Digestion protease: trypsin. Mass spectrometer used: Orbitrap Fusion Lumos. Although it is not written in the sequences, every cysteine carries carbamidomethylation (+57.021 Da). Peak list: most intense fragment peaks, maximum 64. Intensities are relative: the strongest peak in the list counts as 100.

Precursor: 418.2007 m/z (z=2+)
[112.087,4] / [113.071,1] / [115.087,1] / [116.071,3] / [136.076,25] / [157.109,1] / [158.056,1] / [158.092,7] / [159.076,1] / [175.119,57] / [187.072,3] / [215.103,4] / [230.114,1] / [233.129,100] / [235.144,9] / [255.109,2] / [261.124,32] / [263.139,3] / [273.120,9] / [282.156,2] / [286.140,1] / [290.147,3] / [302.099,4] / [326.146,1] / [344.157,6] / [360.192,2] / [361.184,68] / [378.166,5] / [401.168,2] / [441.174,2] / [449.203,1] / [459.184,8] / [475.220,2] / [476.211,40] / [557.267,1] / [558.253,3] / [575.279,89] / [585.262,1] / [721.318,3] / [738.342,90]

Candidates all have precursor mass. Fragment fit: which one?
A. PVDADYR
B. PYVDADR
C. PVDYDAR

Answer: B
Series b and y, matched ions: 2 for A, 9 for B and 4 for C.

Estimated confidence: confident, 99%
Interpreted peaks:
112.087 Imm-R-NH3
136.076 Imm-Y
157.109 y1-H2O
158.092 y1-NH3
159.076 internal DA-CO
175.119 y1
187.072 internal DA
215.103 internal VD
233.129 a2
235.144 internal YV-CO
261.124 b2
263.139 internal YV
273.120 y2-NH3
286.140 internal VDA
290.147 y2
302.099 internal DAD
344.157 y3-NH3
360.192 b3
361.184 y3
378.166 internal YVD
401.168 internal VDAD
449.203 internal YVDA
459.184 y4-NH3
475.220 b4
476.211 y4
557.267 y5-H2O
558.253 y5-NH3
575.279 y5
721.318 y6-NH3
738.342 y6